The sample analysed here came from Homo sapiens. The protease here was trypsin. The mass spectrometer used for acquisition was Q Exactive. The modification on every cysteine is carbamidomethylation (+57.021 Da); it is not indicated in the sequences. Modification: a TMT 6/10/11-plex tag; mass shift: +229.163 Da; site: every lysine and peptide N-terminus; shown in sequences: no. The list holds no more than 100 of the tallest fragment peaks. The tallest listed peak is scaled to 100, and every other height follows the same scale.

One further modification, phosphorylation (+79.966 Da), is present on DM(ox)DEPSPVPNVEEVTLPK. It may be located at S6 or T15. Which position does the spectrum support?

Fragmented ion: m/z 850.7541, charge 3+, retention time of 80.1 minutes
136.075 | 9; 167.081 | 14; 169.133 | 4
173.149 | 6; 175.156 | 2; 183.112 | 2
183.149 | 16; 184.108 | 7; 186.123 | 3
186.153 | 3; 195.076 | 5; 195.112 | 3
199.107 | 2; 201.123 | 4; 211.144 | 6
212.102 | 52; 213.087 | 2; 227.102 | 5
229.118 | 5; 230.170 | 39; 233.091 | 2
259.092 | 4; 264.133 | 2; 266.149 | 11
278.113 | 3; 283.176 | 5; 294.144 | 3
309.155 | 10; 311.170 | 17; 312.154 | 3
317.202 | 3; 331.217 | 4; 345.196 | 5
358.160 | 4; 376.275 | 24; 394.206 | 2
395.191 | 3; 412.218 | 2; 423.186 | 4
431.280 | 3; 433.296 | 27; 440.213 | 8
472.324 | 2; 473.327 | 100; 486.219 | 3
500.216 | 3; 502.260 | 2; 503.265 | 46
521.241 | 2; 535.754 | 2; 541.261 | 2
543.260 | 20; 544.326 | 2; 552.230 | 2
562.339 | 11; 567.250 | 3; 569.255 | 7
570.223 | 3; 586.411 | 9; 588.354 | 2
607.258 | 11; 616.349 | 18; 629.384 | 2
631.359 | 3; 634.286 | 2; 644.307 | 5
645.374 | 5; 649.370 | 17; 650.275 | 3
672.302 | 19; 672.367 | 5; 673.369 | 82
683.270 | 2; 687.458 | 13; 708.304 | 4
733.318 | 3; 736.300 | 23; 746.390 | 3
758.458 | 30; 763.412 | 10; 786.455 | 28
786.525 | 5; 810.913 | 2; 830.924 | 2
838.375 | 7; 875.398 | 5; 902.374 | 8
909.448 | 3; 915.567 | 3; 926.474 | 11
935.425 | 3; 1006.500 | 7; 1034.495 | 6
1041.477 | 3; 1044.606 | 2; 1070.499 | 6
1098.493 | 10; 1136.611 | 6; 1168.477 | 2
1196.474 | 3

DM(ox)DEPS(ph)PVPNVEEVTLPK, with S6 as the site. Fits S6, not T15: y4+ at 687.458, y5+ at 786.525 and y6+ at 915.567.

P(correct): 99%
Fragment annotation: y2+ 473.327 | cleaved tag 230.170 | y1+ 376.275 | b4+ 736.300 | b3-CH4SO+ 543.260 | b4-CH4SO+ 672.302 | int(VPN) 311.170 | y4+ 687.458 | b3+ 607.258 | b8-H3PO4+ 1098.493 | y3+ 586.411 | int(PNVE) 440.213 | b6-H3PO4+ 902.374 | int(PNVEE) 569.255 | b1+ 345.196 | y5+ 786.525 | a4+ 708.304 | int(VEE) 358.160 | y6+ 915.567 | a1+ 317.202 | b8+ 1196.474 | a8+ 1168.477 | y7+ 1044.606